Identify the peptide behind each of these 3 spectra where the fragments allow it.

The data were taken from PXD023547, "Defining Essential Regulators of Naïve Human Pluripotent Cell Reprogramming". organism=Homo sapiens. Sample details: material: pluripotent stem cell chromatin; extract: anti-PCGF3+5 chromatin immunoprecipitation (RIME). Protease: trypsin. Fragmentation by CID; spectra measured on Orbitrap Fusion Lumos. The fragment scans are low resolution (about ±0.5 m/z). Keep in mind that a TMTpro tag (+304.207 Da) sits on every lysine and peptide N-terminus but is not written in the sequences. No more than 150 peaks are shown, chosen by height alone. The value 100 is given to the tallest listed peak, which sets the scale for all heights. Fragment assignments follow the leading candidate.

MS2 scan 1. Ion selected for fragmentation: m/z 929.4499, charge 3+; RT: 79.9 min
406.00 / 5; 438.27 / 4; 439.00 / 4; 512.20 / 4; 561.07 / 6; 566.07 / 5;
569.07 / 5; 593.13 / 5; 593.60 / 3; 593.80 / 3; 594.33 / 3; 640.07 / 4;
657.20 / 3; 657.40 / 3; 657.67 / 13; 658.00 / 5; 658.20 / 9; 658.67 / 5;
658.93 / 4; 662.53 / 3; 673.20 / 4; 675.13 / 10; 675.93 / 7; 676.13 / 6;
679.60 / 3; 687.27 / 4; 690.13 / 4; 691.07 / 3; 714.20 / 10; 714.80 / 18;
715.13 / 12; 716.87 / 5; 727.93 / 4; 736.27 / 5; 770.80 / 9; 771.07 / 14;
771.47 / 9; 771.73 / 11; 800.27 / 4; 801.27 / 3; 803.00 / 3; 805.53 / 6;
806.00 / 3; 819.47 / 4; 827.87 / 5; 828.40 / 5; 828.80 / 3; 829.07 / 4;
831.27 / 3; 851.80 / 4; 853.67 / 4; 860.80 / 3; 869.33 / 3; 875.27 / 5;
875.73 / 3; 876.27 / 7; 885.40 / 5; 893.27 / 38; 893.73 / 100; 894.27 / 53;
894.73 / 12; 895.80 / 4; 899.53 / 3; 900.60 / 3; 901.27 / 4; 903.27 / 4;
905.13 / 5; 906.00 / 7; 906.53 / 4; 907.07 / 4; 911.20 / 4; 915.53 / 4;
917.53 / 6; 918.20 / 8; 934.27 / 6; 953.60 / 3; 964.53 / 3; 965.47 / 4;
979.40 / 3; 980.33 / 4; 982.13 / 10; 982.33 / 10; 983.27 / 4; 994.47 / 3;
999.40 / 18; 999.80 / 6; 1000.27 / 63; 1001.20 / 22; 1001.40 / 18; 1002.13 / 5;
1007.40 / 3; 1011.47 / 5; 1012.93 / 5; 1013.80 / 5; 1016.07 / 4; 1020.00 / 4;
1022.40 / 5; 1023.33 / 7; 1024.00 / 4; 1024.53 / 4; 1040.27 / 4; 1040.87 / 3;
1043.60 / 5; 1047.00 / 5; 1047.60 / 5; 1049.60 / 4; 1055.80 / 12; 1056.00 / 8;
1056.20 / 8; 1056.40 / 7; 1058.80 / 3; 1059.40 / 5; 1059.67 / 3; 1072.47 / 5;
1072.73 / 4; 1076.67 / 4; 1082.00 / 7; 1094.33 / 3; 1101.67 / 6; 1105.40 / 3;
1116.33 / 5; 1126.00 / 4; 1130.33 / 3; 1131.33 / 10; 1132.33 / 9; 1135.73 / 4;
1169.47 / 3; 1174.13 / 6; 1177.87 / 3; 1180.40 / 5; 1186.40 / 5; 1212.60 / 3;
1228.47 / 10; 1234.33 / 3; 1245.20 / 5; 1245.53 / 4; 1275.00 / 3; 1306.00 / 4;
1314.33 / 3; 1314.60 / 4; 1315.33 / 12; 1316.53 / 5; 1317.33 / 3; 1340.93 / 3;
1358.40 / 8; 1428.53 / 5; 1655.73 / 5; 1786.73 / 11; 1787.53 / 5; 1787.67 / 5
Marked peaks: 561.07 -> y4 | 658.20 -> y5-18 or b8^2 | 690.13 -> b3 | 714.80 -> b9^2 | 771.73 -> b10^2 | 876.27 -> b5 | 893.73 -> b12^2 | 903.27 -> y7 | 982.33 -> y8-18 or y16-18^2 | 999.40 -> b14^2 | 1000.27 -> y8 | 1001.20 -> y8 isotope | 1023.33 -> b6 | 1055.80 -> b15^2 | 1131.33 -> y9 | 1186.40 -> b7 | 1228.47 -> y10-17 | 1245.53 -> y10 | 1315.33 -> b8 | 1358.40 -> y11 | 1428.53 -> b9 | 1655.73 -> b11 | 1786.73 -> b12 | 1787.53 -> b12 isotope
Candidate sequences:
1. EQQN(+0.98)AFYEILNMPNLN(+0.98)EEQR, 55%
2. EQQ(+0.98)NAFYEILNMPNLN(+0.98)EEQR, 10%
3. EQ(+0.98)QNAFYEILNMPNLN(+0.98)EEQR, 10%
4. EQQN(+0.98)AFYEILNMPN(+0.98)LNEEQR, 10%
The fragments leave the site open.

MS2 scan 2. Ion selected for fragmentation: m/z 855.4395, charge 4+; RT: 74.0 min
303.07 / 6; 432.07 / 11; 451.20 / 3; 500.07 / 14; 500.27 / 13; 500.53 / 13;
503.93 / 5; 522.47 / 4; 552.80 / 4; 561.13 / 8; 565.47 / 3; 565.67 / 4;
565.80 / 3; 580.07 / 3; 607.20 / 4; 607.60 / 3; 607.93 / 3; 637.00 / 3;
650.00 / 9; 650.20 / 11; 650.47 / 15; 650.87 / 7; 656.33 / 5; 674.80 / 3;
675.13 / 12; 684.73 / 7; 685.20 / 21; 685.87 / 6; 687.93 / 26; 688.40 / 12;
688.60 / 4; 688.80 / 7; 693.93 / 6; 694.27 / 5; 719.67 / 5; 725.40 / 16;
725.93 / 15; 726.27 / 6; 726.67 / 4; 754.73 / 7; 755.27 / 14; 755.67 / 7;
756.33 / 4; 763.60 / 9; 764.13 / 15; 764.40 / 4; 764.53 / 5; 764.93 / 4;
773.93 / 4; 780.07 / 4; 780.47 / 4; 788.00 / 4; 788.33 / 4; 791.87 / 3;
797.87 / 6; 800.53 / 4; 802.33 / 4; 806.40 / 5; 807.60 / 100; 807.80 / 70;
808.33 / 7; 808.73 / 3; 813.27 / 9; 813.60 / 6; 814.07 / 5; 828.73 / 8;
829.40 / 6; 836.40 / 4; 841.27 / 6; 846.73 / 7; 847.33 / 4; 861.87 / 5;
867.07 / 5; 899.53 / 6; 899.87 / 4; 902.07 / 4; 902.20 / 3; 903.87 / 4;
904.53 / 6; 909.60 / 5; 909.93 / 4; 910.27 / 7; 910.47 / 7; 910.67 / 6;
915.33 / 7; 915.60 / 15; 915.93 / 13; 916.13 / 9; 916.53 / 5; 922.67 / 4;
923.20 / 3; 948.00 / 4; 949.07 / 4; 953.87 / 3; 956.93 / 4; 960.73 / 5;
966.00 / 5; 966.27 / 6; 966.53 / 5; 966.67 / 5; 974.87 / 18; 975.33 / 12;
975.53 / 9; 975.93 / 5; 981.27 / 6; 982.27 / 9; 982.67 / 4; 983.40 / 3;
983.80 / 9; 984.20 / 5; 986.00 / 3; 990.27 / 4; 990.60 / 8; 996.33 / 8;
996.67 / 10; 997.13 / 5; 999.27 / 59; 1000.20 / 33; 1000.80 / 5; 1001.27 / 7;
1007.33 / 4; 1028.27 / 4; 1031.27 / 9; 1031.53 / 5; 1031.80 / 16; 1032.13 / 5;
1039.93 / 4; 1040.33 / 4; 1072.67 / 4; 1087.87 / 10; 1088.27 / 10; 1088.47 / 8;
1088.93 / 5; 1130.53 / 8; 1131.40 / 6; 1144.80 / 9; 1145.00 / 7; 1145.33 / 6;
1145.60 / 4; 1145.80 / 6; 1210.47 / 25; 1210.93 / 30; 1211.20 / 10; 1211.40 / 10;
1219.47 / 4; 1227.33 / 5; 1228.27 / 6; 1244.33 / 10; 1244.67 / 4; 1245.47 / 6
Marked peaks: 303.07 -> y2 | 432.07 -> y3 | 500.07 -> b3^2 or y8^2 | 561.13 -> y4 | 675.13 -> y5 | 685.20 -> b6^2 | 755.27 -> b8^2 | 788.33 -> y6 | 974.87 -> b11^2 | 999.27 -> y8 | 1000.20 -> y8 isotope | 1031.80 -> b12^2 | 1088.27 -> b13^2 | 1210.47 -> b15^2 | 1244.33 -> y10
Candidate sequences:
1. FNKDQQS(-18.01)AFYEILNMPNLNEEQR, 80%
2. FNKD(-18.01)QQSAFYEILNMPNLNEEQR, 5%
The fragments leave the site open.

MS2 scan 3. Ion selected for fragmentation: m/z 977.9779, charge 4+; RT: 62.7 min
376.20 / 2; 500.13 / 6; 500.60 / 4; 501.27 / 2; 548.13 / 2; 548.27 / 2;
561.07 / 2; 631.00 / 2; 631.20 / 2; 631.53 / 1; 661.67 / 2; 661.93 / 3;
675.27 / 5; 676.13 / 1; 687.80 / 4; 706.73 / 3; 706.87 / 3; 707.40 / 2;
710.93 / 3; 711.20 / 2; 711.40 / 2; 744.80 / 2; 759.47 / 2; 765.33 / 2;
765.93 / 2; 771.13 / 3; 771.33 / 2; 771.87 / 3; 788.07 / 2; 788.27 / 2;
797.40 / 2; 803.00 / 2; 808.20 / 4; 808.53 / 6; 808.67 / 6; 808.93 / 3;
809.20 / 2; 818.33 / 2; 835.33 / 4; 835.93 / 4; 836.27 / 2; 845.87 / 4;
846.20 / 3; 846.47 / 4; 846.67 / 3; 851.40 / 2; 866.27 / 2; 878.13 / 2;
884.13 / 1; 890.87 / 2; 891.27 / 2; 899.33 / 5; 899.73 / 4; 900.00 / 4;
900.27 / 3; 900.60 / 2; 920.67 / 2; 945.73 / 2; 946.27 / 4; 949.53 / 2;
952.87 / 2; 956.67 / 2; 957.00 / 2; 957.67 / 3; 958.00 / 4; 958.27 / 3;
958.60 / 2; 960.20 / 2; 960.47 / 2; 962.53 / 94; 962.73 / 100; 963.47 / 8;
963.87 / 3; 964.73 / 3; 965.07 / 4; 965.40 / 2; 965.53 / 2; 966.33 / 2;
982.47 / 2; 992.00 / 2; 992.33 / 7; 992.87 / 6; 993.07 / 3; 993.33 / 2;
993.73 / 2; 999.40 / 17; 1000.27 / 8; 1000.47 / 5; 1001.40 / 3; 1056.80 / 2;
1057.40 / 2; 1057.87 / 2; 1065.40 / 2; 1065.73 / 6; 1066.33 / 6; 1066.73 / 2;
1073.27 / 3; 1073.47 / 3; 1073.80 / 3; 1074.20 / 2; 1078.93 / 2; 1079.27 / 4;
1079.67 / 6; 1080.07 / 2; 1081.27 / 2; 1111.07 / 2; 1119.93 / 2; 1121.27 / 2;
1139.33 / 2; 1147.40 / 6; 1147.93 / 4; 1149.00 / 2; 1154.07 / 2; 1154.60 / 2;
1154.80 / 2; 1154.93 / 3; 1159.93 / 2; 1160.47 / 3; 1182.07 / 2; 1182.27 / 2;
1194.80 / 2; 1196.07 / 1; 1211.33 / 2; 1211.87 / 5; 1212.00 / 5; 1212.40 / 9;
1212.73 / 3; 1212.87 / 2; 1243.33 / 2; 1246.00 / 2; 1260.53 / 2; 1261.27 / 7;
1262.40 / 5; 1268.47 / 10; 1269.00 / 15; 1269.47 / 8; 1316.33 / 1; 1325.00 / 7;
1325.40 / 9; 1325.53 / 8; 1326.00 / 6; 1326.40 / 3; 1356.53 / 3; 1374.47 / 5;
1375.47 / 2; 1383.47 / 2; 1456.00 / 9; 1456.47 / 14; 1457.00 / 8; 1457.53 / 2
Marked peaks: 561.07 -> y4 | 675.27 -> y5 | 676.13 -> y5 isotope | 788.27 -> y6 | 962.53 -> b6-18 | 999.40 -> y16^2 | 1147.40 -> y9 | 1268.47 -> b16^2 | 1374.47 -> y11 | 1375.47 -> y11 isotope | 1456.00 -> y21-18^2
Candidate sequences:
1. ADNNFNKEQQNAFYEILNM(+15.99)PN(+0.98)LNEEQR, 25%
2. ADNNFN(+0.98)KEQQNAFYEILNM(+15.99)PNLNEEQR, 20%
3. ADNNFNKEQQNAFYEILN(+0.98)M(+15.99)PNLNEEQR, 20%
4. ADN(+0.98)NFNKEQQNAFYEILNM(+15.99)PNLNEEQR, 10%
The fragments leave the site open.